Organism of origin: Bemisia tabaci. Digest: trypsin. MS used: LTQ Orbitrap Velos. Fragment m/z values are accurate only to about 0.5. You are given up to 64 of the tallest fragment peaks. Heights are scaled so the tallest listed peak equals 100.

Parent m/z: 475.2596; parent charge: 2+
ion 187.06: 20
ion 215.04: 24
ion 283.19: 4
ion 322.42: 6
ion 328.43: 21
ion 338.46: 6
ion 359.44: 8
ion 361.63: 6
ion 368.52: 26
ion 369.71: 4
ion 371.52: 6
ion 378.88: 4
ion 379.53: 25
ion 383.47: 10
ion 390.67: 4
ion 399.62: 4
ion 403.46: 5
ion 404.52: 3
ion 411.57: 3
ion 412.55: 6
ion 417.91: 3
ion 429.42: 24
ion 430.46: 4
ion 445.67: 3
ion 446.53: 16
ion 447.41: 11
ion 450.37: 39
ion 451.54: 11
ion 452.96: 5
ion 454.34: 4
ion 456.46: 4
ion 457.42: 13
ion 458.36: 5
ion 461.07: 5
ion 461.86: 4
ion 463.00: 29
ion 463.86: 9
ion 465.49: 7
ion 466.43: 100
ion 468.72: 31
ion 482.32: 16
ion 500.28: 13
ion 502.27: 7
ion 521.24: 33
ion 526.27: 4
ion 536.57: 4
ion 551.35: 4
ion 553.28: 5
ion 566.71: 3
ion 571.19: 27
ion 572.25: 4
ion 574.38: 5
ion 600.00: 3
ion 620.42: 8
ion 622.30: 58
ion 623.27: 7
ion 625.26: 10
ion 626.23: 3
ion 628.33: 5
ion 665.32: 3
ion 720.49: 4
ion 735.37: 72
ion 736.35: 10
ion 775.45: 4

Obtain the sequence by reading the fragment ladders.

The precursor has m/z 475.2596 and charge 2+, which gives a neutral mass of 948.505 Da.

We read the y series from the C-terminus, starting from water plus a proton (19.018):
y(n) 450.37: +431.35 = a gap, not read here
y(n) 521.24: +70.87 = A
y(n) 622.30: +101.06 = T
y(n) 735.37: +113.07 = L/I
Remainder from the last y ion to MH+: 214.14 = a gap consistent with D + V, or L/I + T

The b series is read from the N-terminus and starts from a proton (1.007):
b2 215.04: +214.03 = a gap consistent with D + V, or L/I + T
b4 429.42: +214.38 = a gap consistent with D + V, or L/I + T
b5 500.28: +70.86 = A
b6 571.19: +70.91 = A
b7 628.33: +57.14 = G
b8 775.45: +147.12 = F
Subtracting water and the last b ion from MH+: 156.05 = R

Putting the steps together: [gap 214.03]LTAAGFR. This is not a full sequence. L is written for L/I.

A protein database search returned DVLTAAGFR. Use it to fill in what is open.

214.03: DV, 214.095 by calculation
Total: 948.503 Da calculated, 948.505 Da from the precursor.

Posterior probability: 99%
Fragment assignments: 187.06 (a2+); 215.04 (b2+); 368.52 (y7++); 429.42 (b4+); 430.46 (b4+ isotope); 450.37 (y4+); 451.54 (y4+ isotope); 466.43 (p-H2O++); 482.32 (b5-H2O+); 500.28 (b5+); 521.24 (y5+); 553.28 (b6-H2O+); 571.19 (b6+); 572.25 (b6+ isotope); 622.30 (y6+); 623.27 (y6+ isotope); 628.33 (b7+); 735.37 (y7+); 736.35 (y7+ isotope); 775.45 (b8+)